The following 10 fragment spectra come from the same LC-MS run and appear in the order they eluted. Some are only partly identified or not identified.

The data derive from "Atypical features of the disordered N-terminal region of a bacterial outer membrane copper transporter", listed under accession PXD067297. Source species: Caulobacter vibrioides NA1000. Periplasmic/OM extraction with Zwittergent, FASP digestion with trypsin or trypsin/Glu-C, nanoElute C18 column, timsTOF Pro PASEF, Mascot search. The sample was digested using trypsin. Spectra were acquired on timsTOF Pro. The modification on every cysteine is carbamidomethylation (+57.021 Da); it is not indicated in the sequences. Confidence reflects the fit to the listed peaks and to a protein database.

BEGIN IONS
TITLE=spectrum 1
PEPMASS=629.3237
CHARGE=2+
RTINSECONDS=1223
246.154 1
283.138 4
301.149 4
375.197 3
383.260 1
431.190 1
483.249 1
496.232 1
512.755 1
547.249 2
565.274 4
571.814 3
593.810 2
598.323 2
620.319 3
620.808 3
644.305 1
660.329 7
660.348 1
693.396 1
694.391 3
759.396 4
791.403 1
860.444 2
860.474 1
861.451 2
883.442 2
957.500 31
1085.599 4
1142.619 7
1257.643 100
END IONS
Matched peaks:
mz,ion
246.154,y(2) +AR
375.197,y(3) +E
547.249,y(5) +GD
660.329,y(6) +L
759.396,y(7) +V
860.444,y(8) +T
957.500,y(9) +P
1085.599,y(10) +K
1142.619,y(11) +G
571.814,y(11)++
301.149,b(3) +N[Deamidated]GK
598.323,b(6) +PTV
883.442,b(9) +LGD
283.138,b(3)-H2O
693.396,b(7)-H2O
620.319,precursor-H2O++
620.808,precursor-NH3++
1257.643,precursor
Peptide candidates:
#1 N[Deamidated]GKPTVLGDEAR (prob. 0.99)
Mods: deamidation on N1; Monoisotopic mass: 1256.6361 Da; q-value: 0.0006; Organism: Caulobacter vibrioides; Precursor neutral mass: 1256.633 Da; Stretches of unproven order: G8-D9, A11-R12

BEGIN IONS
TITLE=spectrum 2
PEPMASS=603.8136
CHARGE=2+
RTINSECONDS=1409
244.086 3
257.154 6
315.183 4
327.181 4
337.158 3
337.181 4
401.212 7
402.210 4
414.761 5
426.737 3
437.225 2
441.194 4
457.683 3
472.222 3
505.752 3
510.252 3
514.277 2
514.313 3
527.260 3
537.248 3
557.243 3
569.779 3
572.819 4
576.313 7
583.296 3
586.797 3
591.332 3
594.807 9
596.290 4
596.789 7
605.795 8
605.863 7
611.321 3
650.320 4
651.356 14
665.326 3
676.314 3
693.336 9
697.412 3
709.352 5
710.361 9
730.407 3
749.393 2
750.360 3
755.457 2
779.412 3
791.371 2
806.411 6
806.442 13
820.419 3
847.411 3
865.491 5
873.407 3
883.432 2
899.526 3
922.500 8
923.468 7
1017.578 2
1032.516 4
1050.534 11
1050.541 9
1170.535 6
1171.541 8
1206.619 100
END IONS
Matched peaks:
mz,ion
401.212,y(3) +PER
651.356,y(5) +HL
1050.534,y(10)
693.336,b(8)
806.411,b(9) +L
1032.516,b(11) +PE
594.807,precursor-H2O++
1206.619,precursor
Peptide candidates:
#1 GVGADGVHLPER (prob. 0.50)
Precursor neutral mass: 1205.613 Da

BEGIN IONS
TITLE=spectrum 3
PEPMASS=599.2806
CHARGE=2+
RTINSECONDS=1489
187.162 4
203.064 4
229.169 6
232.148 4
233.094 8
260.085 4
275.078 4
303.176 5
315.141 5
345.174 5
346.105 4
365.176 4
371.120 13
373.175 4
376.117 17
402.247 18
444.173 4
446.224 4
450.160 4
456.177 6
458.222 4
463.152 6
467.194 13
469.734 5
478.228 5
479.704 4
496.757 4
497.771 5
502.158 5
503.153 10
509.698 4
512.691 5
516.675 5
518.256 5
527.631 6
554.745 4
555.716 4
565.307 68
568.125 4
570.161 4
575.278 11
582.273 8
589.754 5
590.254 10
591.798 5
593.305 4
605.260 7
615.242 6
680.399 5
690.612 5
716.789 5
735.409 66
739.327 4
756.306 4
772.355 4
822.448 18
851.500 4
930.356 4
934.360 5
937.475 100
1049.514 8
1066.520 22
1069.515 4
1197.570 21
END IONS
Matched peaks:
mz,ion
303.176,y(3) +AGR
402.247,y(4) +V
565.307,y(5) +Y
735.409,y(7) +GL
822.448,y(8) +S
937.475,y(9) +D
1066.520,y(10) +E
376.117,b(3) +MED
463.152,b(4) +S
502.158,b(5)-H2O
615.242,b(6)-H2O
233.094,a(2)
373.175,int. DSGL
Peptide candidates:
#1 MEDSGLYVAGR (prob. 0.99)
Mods: none; Monoisotopic mass: 1196.5496 Da; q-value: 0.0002; Organism: Caulobacter vibrioides; Precursor neutral mass: 1196.547 Da; Stretches of unproven order: G5-L6, A9-R11

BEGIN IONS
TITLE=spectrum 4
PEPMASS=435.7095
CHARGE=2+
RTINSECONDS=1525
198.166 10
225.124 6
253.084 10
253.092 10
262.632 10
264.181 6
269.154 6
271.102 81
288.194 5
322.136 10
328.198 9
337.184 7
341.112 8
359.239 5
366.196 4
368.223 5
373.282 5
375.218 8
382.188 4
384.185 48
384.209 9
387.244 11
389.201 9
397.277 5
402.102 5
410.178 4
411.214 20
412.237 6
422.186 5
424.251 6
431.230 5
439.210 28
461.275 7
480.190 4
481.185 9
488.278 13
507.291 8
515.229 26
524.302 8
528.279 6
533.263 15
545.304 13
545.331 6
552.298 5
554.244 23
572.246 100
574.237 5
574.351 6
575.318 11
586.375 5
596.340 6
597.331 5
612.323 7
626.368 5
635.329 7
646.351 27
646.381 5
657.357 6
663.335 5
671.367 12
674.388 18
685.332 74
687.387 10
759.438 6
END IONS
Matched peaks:
mz,ion
271.102,y(2) +HD
384.185,y(3) +L
515.229,y(4) +M
572.246,y(5) +G
685.332,y(6) +I
253.092,y(2)-H2O
554.244,y(5)-H2O
382.188,int. MLH
439.210,int. GMLH
Peptide candidates:
#1 GQIGMLHD (prob. 0.99)
Mods: none; Monoisotopic mass: 869.4065 Da; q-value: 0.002; Organism: Caulobacter vibrioides; Precursor neutral mass: 869.404 Da; Stretches of unproven order: G1-Q2, H7-D8

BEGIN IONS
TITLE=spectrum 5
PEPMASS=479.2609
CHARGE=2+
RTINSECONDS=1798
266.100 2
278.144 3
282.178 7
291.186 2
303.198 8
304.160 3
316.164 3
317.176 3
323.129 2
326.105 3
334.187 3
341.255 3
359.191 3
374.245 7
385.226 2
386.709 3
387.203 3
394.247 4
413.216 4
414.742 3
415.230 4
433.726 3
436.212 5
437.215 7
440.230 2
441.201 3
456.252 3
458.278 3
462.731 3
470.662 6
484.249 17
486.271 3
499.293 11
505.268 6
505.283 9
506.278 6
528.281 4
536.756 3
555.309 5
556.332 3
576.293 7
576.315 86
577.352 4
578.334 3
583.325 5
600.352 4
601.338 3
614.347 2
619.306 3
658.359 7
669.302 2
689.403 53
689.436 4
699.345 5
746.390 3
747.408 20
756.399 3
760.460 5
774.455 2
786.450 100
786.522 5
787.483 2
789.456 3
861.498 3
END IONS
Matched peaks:
mz,ion
303.198,y(3) +VGK
374.245,y(4) +A
505.283,y(5) +M
576.315,y(6) +A
689.403,y(7) +L
786.450,y(8) +P
436.212,b(5)-NH3
282.178,int. PLA
387.203,int. LAMA
583.325,int. PLAMAV
Peptide candidates:
#1 GNPLAMAVGK (prob. 0.99)
Mods: none; Monoisotopic mass: 956.5113 Da; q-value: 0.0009; Organism: Caulobacter vibrioides; Precursor neutral mass: 956.507 Da; Stretches of unproven order: G1-N2, V8-K10

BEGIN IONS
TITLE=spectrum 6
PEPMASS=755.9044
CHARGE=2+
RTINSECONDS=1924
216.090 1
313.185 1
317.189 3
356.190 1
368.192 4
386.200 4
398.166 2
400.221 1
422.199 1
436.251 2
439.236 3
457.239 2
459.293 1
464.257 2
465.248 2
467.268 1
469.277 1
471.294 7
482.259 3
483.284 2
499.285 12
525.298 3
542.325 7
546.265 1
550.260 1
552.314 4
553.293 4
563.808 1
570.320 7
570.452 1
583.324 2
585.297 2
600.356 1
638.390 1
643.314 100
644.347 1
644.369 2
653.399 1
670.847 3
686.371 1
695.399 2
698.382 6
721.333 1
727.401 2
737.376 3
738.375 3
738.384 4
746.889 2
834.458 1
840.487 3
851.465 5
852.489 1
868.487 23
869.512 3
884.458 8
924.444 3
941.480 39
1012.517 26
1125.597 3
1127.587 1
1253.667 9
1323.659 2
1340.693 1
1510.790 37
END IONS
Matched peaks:
mz,ion
317.189,y(3) +AAR
546.265,y(6) +GGD
643.314,y(7) +P
884.458,y(9) +QI
941.480,y(10) +G
1012.517,y(11) +A
1125.597,y(12) +L
1253.667,y(13) +Q
1340.693,y(14) +S
670.847,y(14)++
727.401,y(15)++ +L
386.200,b(4)
499.285,b(5) +L
570.320,b(6) +A
868.487,b(9) +GQI
738.384,y(8)-H2O
924.444,y(10)-NH3
1323.659,y(14)-NH3
368.192,b(4)-H2O
482.259,b(5)-NH3
552.314,b(6)-H2O
553.293,b(6)-NH3
738.375,b(8)-NH3
851.465,b(9)-NH3
471.294,a(5)
542.325,a(6)
840.487,a(9)
746.889,precursor-H2O++
1510.790,precursor
313.185,int. QLA
398.166,int. PGGDA
400.221,int. SQLA
Peptide candidates:
#1 GLSQLAGQIPGGDAAR (prob. 0.99)
Mods: none; Monoisotopic mass: 1509.7900 Da; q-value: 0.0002; Organism: Caulobacter vibrioides; Precursor neutral mass: 1509.794 Da; Stretches of unproven order: Q8-I9, G11-D13, A14-R16

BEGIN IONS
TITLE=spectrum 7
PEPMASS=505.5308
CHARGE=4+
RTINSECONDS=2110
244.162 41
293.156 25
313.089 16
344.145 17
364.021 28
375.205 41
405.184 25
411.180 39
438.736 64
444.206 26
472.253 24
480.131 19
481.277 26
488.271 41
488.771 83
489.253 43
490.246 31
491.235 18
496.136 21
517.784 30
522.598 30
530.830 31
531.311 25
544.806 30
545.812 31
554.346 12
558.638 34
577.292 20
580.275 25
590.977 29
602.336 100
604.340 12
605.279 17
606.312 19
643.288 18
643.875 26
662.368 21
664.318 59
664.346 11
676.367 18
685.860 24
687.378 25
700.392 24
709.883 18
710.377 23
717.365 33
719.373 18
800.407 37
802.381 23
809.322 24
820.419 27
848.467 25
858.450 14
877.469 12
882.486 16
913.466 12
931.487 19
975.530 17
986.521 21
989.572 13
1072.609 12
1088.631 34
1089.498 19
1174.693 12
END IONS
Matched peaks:
mz,ion
244.162,y(2) +PK
375.205,y(3) +M
489.253,y(4) +N
602.336,y(5) +I
717.365,y(6) +D
931.487,y(8) +IT
438.736,b(8)++
975.530,b(9) +V
488.271,b(9)++
1088.631,b(10) +I
544.806,b(10)++
293.156,y(5)-NH3++
800.407,y(7)-H2O
913.466,y(8)-H2O
858.450,b(8)-H2O
700.392,b(13)-H2O++
444.206,int. TDIN
Peptide candidates:
#1 VLSAHRPDVIITDINMPK (prob. 0.90)
Mods: none; Monoisotopic mass: 2018.0983 Da; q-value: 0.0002; Organism: Caulobacter vibrioides; Precursor neutral mass: 2018.094 Da; Stretches of unproven order: V1-D8, I11-T12, P17-K18

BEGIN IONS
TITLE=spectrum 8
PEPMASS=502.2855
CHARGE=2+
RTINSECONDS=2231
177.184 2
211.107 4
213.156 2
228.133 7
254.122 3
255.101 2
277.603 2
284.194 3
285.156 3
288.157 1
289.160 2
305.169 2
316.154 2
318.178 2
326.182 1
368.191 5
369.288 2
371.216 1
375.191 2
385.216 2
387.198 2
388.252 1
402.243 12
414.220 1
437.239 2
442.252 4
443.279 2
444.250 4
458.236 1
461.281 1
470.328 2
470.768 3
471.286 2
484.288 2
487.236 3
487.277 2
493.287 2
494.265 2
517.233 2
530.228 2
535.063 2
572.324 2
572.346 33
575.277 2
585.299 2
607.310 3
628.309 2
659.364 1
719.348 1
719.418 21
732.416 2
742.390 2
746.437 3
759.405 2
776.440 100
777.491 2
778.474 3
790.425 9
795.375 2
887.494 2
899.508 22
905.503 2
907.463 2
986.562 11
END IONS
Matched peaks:
mz,ion
289.160,y(2) +NR
402.243,y(3) +L
572.346,y(5) +AV
719.418,y(6) +F
776.440,y(7) +G
228.133,b(2) +NL
285.156,b(3) +G
385.216,y(3)-NH3
484.288,y(4)-NH3
759.405,y(7)-NH3
211.107,b(2)-NH3
585.299,b(6)-NH3
493.287,precursor-H2O++
284.194,int. AVL
318.178,int. LGF
Peptide candidates:
#1 NLGFAVLNR (prob. 0.99)
Mods: none; Monoisotopic mass: 1002.5611 Da; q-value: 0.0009; Organism: Caulobacter vibrioides; Precursor neutral mass: 1002.556 Da; Stretches of unproven order: N1-L2, A5-V6, N8-R9

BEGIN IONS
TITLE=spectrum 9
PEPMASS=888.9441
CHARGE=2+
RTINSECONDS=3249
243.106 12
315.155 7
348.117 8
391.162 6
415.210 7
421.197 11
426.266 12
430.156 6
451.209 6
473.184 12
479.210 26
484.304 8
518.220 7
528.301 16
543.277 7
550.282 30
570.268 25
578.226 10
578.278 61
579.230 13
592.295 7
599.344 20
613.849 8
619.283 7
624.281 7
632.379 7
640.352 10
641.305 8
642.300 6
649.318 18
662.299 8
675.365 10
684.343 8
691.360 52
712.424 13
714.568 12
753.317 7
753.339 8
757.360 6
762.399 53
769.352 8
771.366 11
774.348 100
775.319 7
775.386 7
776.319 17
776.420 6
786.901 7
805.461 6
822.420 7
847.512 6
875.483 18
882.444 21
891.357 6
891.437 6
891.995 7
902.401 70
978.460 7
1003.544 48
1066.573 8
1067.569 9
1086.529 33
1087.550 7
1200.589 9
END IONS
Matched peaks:
mz,ion
578.226,y(5)
774.348,y(7) +PV
902.401,y(8) +Q
1086.529,y(10) +AL
479.210,b(4)
578.278,b(5) +V
691.360,b(6) +I
762.399,b(7) +A
875.483,b(8) +L
1003.544,b(9) +Q
430.156,y(4)-NH3
348.117,b(3)-H2O
550.282,a(5)
243.106,int. NQ
570.268,int. PVMNQ
641.305,int. PVMNQA
Peptide candidates:
#1 YSDLVIALQPVMNQAD (prob. 0.90)
Mods: none; Monoisotopic mass: 1775.8764 Da; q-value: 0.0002; Organism: Caulobacter vibrioides; Precursor neutral mass: 1775.874 Da; Stretches of unproven order: Y1-L4, P10-V11, M12-D16

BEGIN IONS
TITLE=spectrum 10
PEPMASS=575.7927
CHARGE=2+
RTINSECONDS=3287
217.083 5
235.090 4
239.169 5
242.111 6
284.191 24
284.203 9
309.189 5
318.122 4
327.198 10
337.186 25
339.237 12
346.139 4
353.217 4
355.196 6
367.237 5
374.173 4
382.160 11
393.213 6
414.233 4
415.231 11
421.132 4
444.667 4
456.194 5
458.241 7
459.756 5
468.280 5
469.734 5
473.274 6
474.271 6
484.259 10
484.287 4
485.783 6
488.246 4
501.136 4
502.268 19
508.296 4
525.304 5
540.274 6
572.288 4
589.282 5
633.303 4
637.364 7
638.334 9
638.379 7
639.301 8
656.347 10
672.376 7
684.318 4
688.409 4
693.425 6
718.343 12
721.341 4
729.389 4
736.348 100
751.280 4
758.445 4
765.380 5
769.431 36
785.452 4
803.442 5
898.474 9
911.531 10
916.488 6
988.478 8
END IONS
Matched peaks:
mz,ion
235.090,y(2) +SE
382.160,y(3) +F
639.301,y(6) +GSI
736.348,y(7) +P
284.191,b(3) +IGI
415.231,b(4) +M
656.347,b(7) +PGS
769.431,b(8) +I
916.488,b(9) +F
217.083,y(2)-H2O
718.343,y(7)-H2O
638.334,b(7)-H2O
898.474,b(9)-H2O
242.111,int. PGS
355.196,int. PGSI
502.268,int. PGSIF
Peptide candidates:
#1 IGIMPGSIFSE (prob. 0.99)
Mods: none; Monoisotopic mass: 1149.5740 Da; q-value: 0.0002; Organism: Caulobacter vibrioides; Precursor neutral mass: 1149.571 Da; Stretches of unproven order: I1-I3, G6-S7, S10-E11